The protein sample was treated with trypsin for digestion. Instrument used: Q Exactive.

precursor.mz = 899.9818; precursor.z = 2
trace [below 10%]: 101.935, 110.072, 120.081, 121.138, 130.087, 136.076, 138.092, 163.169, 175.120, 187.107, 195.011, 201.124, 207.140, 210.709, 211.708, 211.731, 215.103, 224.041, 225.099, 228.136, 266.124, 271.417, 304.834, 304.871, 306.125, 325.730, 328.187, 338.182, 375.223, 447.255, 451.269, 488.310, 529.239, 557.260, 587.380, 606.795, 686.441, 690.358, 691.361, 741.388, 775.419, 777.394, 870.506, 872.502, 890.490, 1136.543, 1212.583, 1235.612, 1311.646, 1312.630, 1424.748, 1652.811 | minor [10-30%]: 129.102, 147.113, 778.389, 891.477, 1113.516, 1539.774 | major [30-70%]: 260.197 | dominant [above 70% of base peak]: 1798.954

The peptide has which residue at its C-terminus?
Residue: lysine (K).

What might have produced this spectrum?
NREEVLGEADVVLDIK (99%)

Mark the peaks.
prec at 1798.954 | y2 at 260.197 | y1 at 147.113 | b10 at 1113.516 | b14 at 1539.774 | y1-H2O at 129.102 | prec-NH3^2 at 891.477 | y1-NH3 at 130.087 | y4 at 488.310 | y3 at 375.223 | b11 at 1212.583 | b12 at 1311.646 | b11^2 at 606.795 | b6 at 741.388 | b13 at 1424.748 | internal DV at 215.103 | b10^2 at 557.260 | y5 at 587.380 | internal VLD at 328.187 | b4 at 529.239 | y8 at 872.502 | y6 at 686.441 | internal DV-CO at 187.107